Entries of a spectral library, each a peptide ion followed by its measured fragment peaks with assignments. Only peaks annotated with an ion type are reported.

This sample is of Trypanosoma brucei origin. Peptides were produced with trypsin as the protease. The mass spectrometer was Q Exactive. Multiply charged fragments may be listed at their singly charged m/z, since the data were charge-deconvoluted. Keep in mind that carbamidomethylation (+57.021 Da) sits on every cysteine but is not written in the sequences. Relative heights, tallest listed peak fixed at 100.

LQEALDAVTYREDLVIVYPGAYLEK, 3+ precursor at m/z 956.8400
101.072	12	immonium Q
129.103	18	y1-H2O
130.086	11	y1-NH3
136.076	26	immonium Y
147.113	12	y1
185.165	8	int(LV-CO)
201.088	4	int(EA)
201.124	5	int(VT)
213.160	11	int(LV)
225.124	19	b2-NH3
226.120	10	int(PGA)
229.119	4	int(LD)
242.151	54	b2
258.108	8	int(QE)
258.145	8	y2-H2O
276.155	11	y2
329.147	10	int(QEA)
371.193	20	b3
389.184	9	int(YPGA)
442.229	12	b4
502.268	11	int(PGAYL)
552.304	11	y4
623.344	5	y5
631.307	10	int(PGAYLE)
680.361	3	y6
752.867	10	b13(2+)
777.416	100	y7
809.418	4	b14(2+)
940.481	58	y8
1015.032	6	y17(2+)
1039.550	15	y9
1100.087	12	y19(2+)
1152.621	25	y10
1157.602	14	y20(2+)
1249.644	8	y22(2+)
2427.271	16	y21
ID confidence: 99%

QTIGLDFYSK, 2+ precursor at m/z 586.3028
101.072	23	a1
120.081	95	immonium F
129.103	67	y1-H2O
130.087	27	y1-NH3
136.076	100	immonium Y
147.113	34	y1
212.103	18	b2-H2O
230.113	13	b2
234.145	26	y2
383.196	7	b4-NH3
397.210	15	y3
544.273	16	y4
577.306	21	precursor-H2O(2+)
610.314	14	b6-H2O
659.301	20	y5
757.387	10	b7-H2O
829.413	45	y7
942.489	16	y8
ID confidence: 99%

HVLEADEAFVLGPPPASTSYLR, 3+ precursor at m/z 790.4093
110.072	3	immonium H
120.081	38	immonium F
127.087	5	int(GP-CO)
136.076	4	immonium Y
155.082	9	int(GP)
175.119	5	y1
195.113	3	int(PP)
209.141	3	a2
213.158	1	int(VL)
237.135	4	b2
252.134	2	int(GPP)
270.181	2	int(VLG)
397.688	2	b7(2+)
479.260	2	b4
538.297	1	y4
550.296	3	b5
665.325	4	b6
726.372	3	y6
794.368	12	b7
797.409	2	y7
847.393	3	b8-H2O
865.405	62	b8
894.468	33	y8
984.478	5	a9
991.522	71	y9
1012.474	56	b9
1088.575	100	y10
1111.543	22	b10
1145.595	45	y11
1224.615	3	b11
1258.681	9	y12
1281.654	4	b12
1282.647	4	b12 isotope
ID confidence: 99%